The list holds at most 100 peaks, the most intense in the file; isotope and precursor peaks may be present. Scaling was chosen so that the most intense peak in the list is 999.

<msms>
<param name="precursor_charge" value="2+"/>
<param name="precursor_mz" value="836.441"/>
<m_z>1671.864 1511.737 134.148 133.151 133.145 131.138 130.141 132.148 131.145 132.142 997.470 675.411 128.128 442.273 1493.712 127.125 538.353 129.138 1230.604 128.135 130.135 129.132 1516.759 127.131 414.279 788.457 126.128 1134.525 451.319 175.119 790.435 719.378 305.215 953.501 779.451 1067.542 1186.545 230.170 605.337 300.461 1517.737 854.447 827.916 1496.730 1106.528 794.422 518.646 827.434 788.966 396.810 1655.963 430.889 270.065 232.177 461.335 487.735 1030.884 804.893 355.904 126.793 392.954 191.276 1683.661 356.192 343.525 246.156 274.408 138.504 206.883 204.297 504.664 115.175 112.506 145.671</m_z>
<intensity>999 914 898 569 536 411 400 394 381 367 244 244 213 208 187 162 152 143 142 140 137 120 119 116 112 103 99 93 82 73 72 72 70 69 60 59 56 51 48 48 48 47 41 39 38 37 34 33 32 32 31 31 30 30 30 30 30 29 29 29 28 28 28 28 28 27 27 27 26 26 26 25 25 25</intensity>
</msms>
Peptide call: (tmtpro)-HYNYDHSK(tmtpro), 0.99
Mods: a TMTpro tag on the N-terminus and a TMTpro tag on K8; Formula: C63[13C]14H112N16[15N]4O21; Monoisotopic mass: 1670.8662 Da; Explained intensity: 75%; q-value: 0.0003; Protein match: Serpin H1 (SERPINH1, A0A9F2REF2); Position in protein: 155-162
Annotation: 126.128: reporter ion | 127.125: reporter ion | 127.131: reporter ion | 128.128: reporter ion | 128.135: reporter ion | 129.132: reporter ion | 129.138: reporter ion | 130.135: reporter ion | 130.141: reporter ion | 131.138: reporter ion | 131.145: reporter ion | 132.142: reporter ion | 132.148: reporter ion | 133.145: reporter ion | 133.151: reporter ion | 134.148: reporter ion | 305.215: whole tag | 414.279: a1 | 442.273: b1 | 451.319: y1 | 538.353: y2 | 605.337: b2 | 675.411: y3 | 719.378: b3 | 790.435: y4 | 827.434: precursor-H2O^2 | 953.501: y5 | 997.470: b5 | 1067.542: y6 | 1106.528: a6 | 1134.525: b6 | 1230.604: y7 | 1671.864: precursor

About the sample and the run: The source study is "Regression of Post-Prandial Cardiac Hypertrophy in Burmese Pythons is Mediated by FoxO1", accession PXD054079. This sample is of Python bivittatus origin. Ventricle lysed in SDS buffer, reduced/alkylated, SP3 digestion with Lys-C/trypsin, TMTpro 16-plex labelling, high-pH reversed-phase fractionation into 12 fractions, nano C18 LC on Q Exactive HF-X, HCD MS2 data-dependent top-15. Sample conditions: material: heart ventricle tissue; mixed: pooled feeding timepoints (TMT multiplex). Proteins were proteolysed with trypsin. For these measurements the instrument was Q Exactive HF-X. Fragments with a clear isotope pattern were recalculated as singly charged ions.